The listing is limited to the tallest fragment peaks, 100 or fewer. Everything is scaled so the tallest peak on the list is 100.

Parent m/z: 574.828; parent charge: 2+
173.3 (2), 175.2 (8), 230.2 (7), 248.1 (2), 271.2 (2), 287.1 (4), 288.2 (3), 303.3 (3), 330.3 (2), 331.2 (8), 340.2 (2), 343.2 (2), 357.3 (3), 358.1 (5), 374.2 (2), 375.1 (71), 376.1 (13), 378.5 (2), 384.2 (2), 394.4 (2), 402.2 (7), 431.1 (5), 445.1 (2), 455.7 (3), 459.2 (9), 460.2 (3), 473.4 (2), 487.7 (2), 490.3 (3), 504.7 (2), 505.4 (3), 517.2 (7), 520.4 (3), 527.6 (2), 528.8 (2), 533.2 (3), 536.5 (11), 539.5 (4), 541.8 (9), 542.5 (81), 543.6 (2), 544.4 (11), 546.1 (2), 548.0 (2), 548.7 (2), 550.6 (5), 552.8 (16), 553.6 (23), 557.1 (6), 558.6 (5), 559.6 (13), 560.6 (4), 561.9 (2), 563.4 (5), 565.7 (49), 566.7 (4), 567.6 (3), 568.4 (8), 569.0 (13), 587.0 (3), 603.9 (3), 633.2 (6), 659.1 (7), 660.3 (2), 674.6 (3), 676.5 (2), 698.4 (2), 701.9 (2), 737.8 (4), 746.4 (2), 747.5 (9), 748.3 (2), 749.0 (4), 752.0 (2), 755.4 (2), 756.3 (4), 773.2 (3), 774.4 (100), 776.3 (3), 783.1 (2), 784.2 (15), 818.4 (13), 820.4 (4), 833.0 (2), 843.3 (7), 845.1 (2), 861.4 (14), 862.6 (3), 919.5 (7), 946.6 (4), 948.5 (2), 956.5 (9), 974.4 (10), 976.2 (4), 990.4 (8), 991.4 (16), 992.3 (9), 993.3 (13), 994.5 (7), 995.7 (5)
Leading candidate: (+229.16)-TAGLSDSIR
Assignment confidence: 0.99
Alternative assignments: none found
Theoretical neutral mass: 1147.6400 Da
Explained intensity: 43%
Backbone bonds with an ion: 7 of 8
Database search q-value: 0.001
Protein: Dendrin (Ddn, Q80TS7)
Protein positions: 673-681
Neutral mass: 1147.641 Da
Order taken from the database: L4-S5
Matched peaks: 175.2 (y1); 375.1 (y3); 490.3 (y4); 747.5 (y7); 818.4 (y8); 331.2 (b1); 402.2 (b2); 459.2 (b3); 774.4 (b6); 861.4 (b7); 974.4 (b8); 357.3 (y3-H2O); 756.3 (b6-H2O); 956.5 (b8-H2O); 303.3 (a1); 544.4 (a4); 565.7 (precursor-H2O²⁺); 376.1 (y3 isotope); 460.2 (b3 isotope)

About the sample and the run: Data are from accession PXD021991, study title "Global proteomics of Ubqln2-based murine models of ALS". The study covers Homo sapiens and Mus musculus. Sample conditions: material: hippocampus; tmt channels: Ubqln2 knockout and wild type littermates mixed; method: TMT10-plex SPS-MS3, Orbitrap Fusion; fraction: 1. The peptides result from digestion with trypsin. The technique used to fragment the peptides was CID. Fragment tolerance: 0.5 m/z.